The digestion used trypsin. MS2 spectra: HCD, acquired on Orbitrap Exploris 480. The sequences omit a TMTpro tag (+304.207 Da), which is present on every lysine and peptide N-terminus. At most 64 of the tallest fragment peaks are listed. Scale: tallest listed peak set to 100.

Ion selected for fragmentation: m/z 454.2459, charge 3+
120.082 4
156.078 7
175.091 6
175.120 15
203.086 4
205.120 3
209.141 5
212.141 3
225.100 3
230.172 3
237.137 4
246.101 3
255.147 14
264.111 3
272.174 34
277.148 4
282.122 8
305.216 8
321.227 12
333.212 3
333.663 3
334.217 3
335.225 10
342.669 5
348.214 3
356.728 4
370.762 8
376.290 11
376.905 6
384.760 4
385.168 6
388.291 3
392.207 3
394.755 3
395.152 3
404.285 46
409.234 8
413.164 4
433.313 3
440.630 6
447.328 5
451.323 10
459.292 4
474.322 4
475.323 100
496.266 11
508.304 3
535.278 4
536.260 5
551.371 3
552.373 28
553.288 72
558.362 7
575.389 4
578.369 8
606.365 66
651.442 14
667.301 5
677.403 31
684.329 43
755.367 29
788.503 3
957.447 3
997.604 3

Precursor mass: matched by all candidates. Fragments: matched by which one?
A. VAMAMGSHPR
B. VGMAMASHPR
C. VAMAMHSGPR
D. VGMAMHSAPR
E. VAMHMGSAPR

The answer is VAMAMGSHPR, option A.

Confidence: secure
Peak identities: 175.091 [internal AM-28] | 175.120 [y1] | 203.086 [internal AM] | 205.120 [y3^2] | 225.100 [internal SH] | 255.147 [y2-17] | 264.111 [internal GSH-18] | 272.174 [y2] | 277.148 [y5^2] | 282.122 [internal GSH] | 305.216 [tag ion] | 333.663 [y6-18^2] | 342.669 [y6^2] | 376.290 [a1] | 392.207 [y3-17] | 404.285 [b1] | 409.234 [y3] | 413.164 [internal MGSH] | 447.328 [a2] | 475.323 [b2] | 496.266 [y4] | 535.278 [y5-18] | 536.260 [y5-17] | 553.288 [y5] | 578.369 [a3] | 606.365 [b3] | 667.301 [y6-17] | 677.403 [b4] | 684.329 [y6] | 755.367 [y7] | 957.447 [y9]